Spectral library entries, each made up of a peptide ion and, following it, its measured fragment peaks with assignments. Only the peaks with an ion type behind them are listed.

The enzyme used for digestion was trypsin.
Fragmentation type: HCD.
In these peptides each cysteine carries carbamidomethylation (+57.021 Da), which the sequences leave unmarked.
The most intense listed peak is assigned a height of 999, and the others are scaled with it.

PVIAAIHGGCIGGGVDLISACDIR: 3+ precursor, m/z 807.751
169.133	839	a2
175.119	250	y1
185.128	53	internal-IA
197.128	471	b2
201.123	120	internal-IS
288.203	554	y2
310.213	80	b3
381.250	82	b4
452.286	127	b5
488.755	76	b10²⁺
563.261	107	y4
630.830	169	b14²⁺
634.298	254	y5
680.366	216	b15²⁺
721.329	999	y6
737.876	347	b16²⁺
794.415	396	b17²⁺
802.082	141	precursor-NH3³⁺
834.412	550	y7
850.961	165	b18²⁺
947.499	222	y8
976.496	68	b10
1056.520	101	y21²⁺
1062.522	512	y9
1067.525	104	b22²⁺
1089.591	86	b11
1113.061	182	y22²⁺
1113.560	293	y22²⁺ iso1
1260.646	136	b14
1332.664	145	y13
1719.801	99	y17
Est. probability: 99%